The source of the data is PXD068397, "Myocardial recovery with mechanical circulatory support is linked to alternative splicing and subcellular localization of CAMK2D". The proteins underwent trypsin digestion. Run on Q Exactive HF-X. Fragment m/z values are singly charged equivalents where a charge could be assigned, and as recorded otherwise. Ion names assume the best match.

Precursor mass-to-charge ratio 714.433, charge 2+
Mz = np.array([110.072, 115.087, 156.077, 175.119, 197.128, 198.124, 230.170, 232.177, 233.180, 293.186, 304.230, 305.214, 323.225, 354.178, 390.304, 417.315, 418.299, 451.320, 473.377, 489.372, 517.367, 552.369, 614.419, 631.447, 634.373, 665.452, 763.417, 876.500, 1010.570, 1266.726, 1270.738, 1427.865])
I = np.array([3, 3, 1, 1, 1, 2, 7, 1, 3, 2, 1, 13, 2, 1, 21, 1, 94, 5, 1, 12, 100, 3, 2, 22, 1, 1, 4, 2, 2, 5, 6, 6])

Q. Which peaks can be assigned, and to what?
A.
451.320,y1
552.369,y2
665.452,y3
1010.570,y6
418.299,b1
634.373,b3
763.417,b4
876.500,b5
390.304,a1
1427.865,precursor
305.214,intact tag

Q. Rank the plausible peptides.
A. (+304.21)-ISEEITK(+304.21) (90%); else (+304.21)-LSEELTK(+304.21) (5%)
Leucine and isoleucine cannot be told apart here.

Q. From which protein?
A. Titin (TTN, Q8WZ42), residues 539 to 545; the same sequence is also encoded elsewhere (other genes: 2).

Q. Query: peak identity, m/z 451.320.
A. m/z 451.320 is labelled y1, which refers to the last residue (K), charge 1+.

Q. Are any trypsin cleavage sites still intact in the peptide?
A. Count: 0.

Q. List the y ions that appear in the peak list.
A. y1, y2, y3 and y6.